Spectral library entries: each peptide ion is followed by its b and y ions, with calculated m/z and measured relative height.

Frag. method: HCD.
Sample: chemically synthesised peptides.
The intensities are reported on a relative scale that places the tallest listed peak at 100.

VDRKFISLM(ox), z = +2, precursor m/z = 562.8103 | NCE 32
Ion at 166.053, int. 100 y1
Ion at 215.103, int. 2 b2
Ion at 279.137, int. 25 y2
Ion at 323.687, int. 2 b5²⁺
Ion at 366.169, int. 9 y3
Ion at 371.204, int. 5 b3
Ion at 380.229, int. 5 b6²⁺
Ion at 423.745, int. 12 b7²⁺
Ion at 455.763, int. 12 y7²⁺
Ion at 479.253, int. 2 y4
Ion at 480.287, int. 15 b8²⁺
Ion at 499.299, int. 9 b4
Ion at 513.276, int. 2 y8²⁺
Ion at 646.367, int. 17 b5
Ion at 759.451, int. 39 b6
Ion at 846.483, int. 27 b7
Ion at 959.567, int. 32 b8
Ion at 1025.545, int. 1 y8

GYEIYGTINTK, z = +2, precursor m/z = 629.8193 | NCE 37
Ion at 147.113, int. 8 y1
Ion at 221.092, int. 100 b2
Ion at 248.160, int. 16 y2
Ion at 317.182, int. 2 y6²⁺
Ion at 350.135, int. 42 b3
Ion at 362.203, int. 40 y3
Ion at 463.219, int. 2 b4
Ion at 475.287, int. 14 y4
Ion at 576.335, int. 8 y5
Ion at 633.357, int. 41 y6
Ion at 796.420, int. 39 y7
Ion at 909.504, int. 10 y8
Ion at 1038.547, int. 3 y9

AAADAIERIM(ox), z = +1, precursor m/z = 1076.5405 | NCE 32
Ion at 166.053, int. 5 y1
Ion at 329.146, int. 21 b4
Ion at 400.183, int. 41 b5
Ion at 435.238, int. 16 y3
Ion at 513.267, int. 33 b6
Ion at 642.309, int. 16 b7
Ion at 748.402, int. 100 y6
Ion at 798.410, int. 72 b8
Ion at 911.495, int. 49 b9

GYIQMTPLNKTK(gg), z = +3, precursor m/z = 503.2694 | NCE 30
Ion at 221.092, int. 46 b2
Ion at 261.156, int. 15 y1
Ion at 334.176, int. 19 b3
Ion at 362.203, int. 19 y2
Ion at 407.743, int. 100 y6²⁺
Ion at 458.267, int. 21 y7²⁺
Ion at 462.235, int. 8 b4
Ion at 490.298, int. 19 y3
Ion at 593.275, int. 8 b5
Ion at 604.341, int. 57 y4
Ion at 644.358, int. 2 y10²⁺
Ion at 694.323, int. 6 b6
Ion at 717.425, int. 22 y5
Ion at 791.376, int. 2 b7
Ion at 814.478, int. 92 y6
Ion at 915.526, int. 23 y7
Ion at 1046.566, int. 13 y8

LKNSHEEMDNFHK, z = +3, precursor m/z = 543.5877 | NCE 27
Ion at 147.113, int. 9 y1
Ion at 242.186, int. 10 b2
Ion at 284.172, int. 5 y2
Ion at 290.664, int. 4 b5²⁺
Ion at 355.185, int. 10 b6²⁺
Ion at 356.229, int. 1 b3
Ion at 396.179, int. 2 y6²⁺
Ion at 419.706, int. 10 b7²⁺
Ion at 485.227, int. 3 b8²⁺
Ion at 525.221, int. 5 y8²⁺
Ion at 542.740, int. 9 b9²⁺
Ion at 545.283, int. 6 y4
Ion at 580.320, int. 6 b5
Ion at 593.751, int. 10 y9²⁺
Ion at 599.761, int. 3 b10²⁺
Ion at 637.267, int. 9 y10²⁺
Ion at 660.310, int. 10 y5
Ion at 673.296, int. 4 b11²⁺
Ion at 694.288, int. 100 y11²⁺
Ion at 709.363, int. 1 b6
Ion at 741.825, int. 8 b12²⁺
Ion at 758.336, int. 38 y12²⁺
Ion at 791.350, int. 10 y6
Ion at 838.405, int. 1 b7
Ion at 920.393, int. 9 y7
Ion at 1049.436, int. 5 y8

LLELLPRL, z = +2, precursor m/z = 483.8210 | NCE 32
Ion at 132.102, int. 7 y1
Ion at 227.175, int. 25 b2
Ion at 356.218, int. 12 b3
Ion at 385.256, int. 25 y3
Ion at 498.340, int. 34 y4
Ion at 611.424, int. 41 y5
Ion at 740.466, int. 100 y6
Ion at 853.551, int. 20 y7

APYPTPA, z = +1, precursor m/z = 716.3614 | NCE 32
Ion at 169.097, int. 14 b2
Ion at 187.108, int. 100 y2
Ion at 288.155, int. 6 y3
Ion at 332.160, int. 16 b3
Ion at 385.208, int. 35 y4
Ion at 429.213, int. 6 b4
Ion at 530.261, int. 16 b5
Ion at 548.271, int. 10 y5
Ion at 645.324, int. 4 y6

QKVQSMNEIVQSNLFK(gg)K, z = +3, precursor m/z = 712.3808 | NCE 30
Ion at 147.113, int. 9 y1
Ion at 257.161, int. 6 b2
Ion at 356.229, int. 17 b3
Ion at 389.251, int. 69 y2
Ion at 408.705, int. 5 b7²⁺
Ion at 473.227, int. 50 b8²⁺
Ion at 484.288, int. 9 b4
Ion at 489.772, int. 11 y7²⁺
Ion at 529.769, int. 18 b9²⁺
Ion at 536.319, int. 67 y3
Ion at 539.306, int. 5 y8²⁺
Ion at 643.332, int. 4 b11²⁺
Ion at 649.403, int. 35 y4
Ion at 702.360, int. 6 b6
Ion at 763.446, int. 39 y5
Ion at 816.403, int. 8 b7
Ion at 826.427, int. 4 y13²⁺
Ion at 850.478, int. 100 y6
Ion at 939.991, int. 5 y15²⁺
Ion at 945.446, int. 61 b8
Ion at 978.537, int. 61 y7
Ion at 1058.530, int. 32 b9
Ion at 1077.605, int. 61 y8
Ion at 1157.598, int. 13 b10
Ion at 1190.689, int. 5 y9

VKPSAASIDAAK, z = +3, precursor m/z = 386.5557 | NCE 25
Ion at 147.113, int. 14 y1
Ion at 218.150, int. 15 y2
Ion at 228.171, int. 8 b2
Ion at 242.150, int. 3 b5²⁺
Ion at 259.153, int. 7 y5²⁺
Ion at 277.668, int. 2 b6²⁺
Ion at 289.187, int. 24 y3
Ion at 302.669, int. 6 y6²⁺
Ion at 321.184, int. 2 b7²⁺
Ion at 325.223, int. 2 b3
Ion at 338.187, int. 2 y7²⁺
Ion at 404.214, int. 100 y4
Ion at 412.255, int. 1 b4
Ion at 465.748, int. 16 y10²⁺
Ion at 483.293, int. 17 b5
Ion at 517.298, int. 43 y5
Ion at 529.796, int. 13 y11²⁺
Ion at 554.330, int. 8 b6
Ion at 604.330, int. 83 y6
Ion at 641.362, int. 17 b7
Ion at 675.367, int. 15 y7
Ion at 746.404, int. 4 y8
Ion at 833.436, int. 6 y9
Ion at 930.489, int. 2 y10

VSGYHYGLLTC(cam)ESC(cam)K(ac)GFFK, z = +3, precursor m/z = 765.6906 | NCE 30
Ion at 147.113, int. 29 y1
Ion at 187.108, int. 6 b2
Ion at 294.181, int. 30 y2
Ion at 414.707, int. 3 y6²⁺
Ion at 441.250, int. 6 y3
Ion at 458.223, int. 13 y7²⁺
Ion at 498.271, int. 37 y4
Ion at 544.251, int. 16 b5
Ion at 546.280, int. 6 b10²⁺
Ion at 602.760, int. 18 y9²⁺
Ion at 653.284, int. 11 y10²⁺
Ion at 668.377, int. 31 y5
Ion at 707.315, int. 23 b6
Ion at 764.336, int. 21 b7
Ion at 828.407, int. 43 y6
Ion at 877.420, int. 88 b8
Ion at 915.439, int. 100 y7
Ion at 990.504, int. 71 b9
Ion at 1026.471, int. 15 y16²⁺
Ion at 1044.482, int. 57 y8
Ion at 1054.982, int. 4 y17²⁺
Ion at 1091.552, int. 18 b10
Ion at 1098.498, int. 13 y18²⁺
Ion at 1204.513, int. 45 y9
Ion at 1305.560, int. 20 y10

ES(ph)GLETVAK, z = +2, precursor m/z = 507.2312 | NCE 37
Ion at 147.113, int. 58 y1
Ion at 218.150, int. 100 y2
Ion at 297.048, int. 3 b2
Ion at 317.218, int. 32 y3
Ion at 330.700, int. 2 y6²⁺
Ion at 359.211, int. 2 y7²⁺
Ion at 418.266, int. 61 y4
Ion at 547.309, int. 79 y5
Ion at 660.393, int. 12 y6
Ion at 717.414, int. 10 y7
Ion at 884.412, int. 2 y8

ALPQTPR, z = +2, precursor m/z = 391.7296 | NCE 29
Ion at 175.119, int. 10 y1
Ion at 185.128, int. 9 b2
Ion at 272.172, int. 9 y2
Ion at 299.669, int. 85 y5²⁺
Ion at 373.219, int. 27 y3
Ion at 501.278, int. 43 y4
Ion at 598.331, int. 100 y5

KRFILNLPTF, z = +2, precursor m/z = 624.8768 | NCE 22
Ion at 166.086, int. 4 y1
Ion at 267.134, int. 3 y2
Ion at 285.203, int. 2 b2
Ion at 364.187, int. 91 y3
Ion at 443.287, int. 11 b7²⁺
Ion at 477.271, int. 12 y4
Ion at 491.813, int. 22 b8²⁺
Ion at 542.337, int. 53 b9²⁺
Ion at 545.356, int. 7 b4
Ion at 591.314, int. 2 y5
Ion at 658.440, int. 8 b5
Ion at 704.398, int. 2 y6
Ion at 772.483, int. 13 b6
Ion at 885.567, int. 100 b7
Ion at 1083.667, int. 2 b9
Ion at 1120.651, int. 2 y9